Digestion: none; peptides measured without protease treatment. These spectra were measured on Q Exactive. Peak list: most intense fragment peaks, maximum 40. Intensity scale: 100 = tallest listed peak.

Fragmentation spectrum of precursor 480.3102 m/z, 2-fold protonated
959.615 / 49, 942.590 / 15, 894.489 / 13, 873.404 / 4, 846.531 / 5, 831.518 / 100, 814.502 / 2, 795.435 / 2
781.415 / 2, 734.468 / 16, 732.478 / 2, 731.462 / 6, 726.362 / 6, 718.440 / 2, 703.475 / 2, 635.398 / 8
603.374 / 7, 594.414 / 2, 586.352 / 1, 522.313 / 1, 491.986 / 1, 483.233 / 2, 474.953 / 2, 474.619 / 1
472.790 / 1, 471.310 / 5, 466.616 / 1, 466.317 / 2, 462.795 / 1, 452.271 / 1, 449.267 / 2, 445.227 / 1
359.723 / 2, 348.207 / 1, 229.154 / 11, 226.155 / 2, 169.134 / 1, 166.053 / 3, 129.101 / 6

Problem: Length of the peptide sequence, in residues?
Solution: 8 residues in total.

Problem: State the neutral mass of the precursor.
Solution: 958.606 Da, which is the difference m/z − 1.00728 multiplied by 2.

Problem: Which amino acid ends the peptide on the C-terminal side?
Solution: Leucine or isoleucine, symbol L/I.

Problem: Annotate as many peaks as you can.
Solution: 229.154 = y2, 522.313 = y4, 635.398 = y5, 734.468 = y6, 831.518 = y7, 226.155 = b2, 594.414 = b5, 731.462 = b6, 814.502 = y7-NH3, 703.475 = a6, 471.310 = precursor-H2O^2, 959.615 = precursor, 603.374 = PVLRH internal

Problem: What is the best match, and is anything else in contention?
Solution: KPVLRHPL
ID confidence: high

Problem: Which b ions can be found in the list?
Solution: b2, b5 and b6.

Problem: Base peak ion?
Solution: m/z 831.518 corresponds to y7, i.e. the last 7 residues (PVLRHPL), charge 1+.

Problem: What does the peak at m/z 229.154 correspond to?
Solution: The peak at m/z 229.154 comes from y2, that is, the last 2 residues (PL), charge 1+.

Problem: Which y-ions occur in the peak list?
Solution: y2, y4, y5, y6 and y7.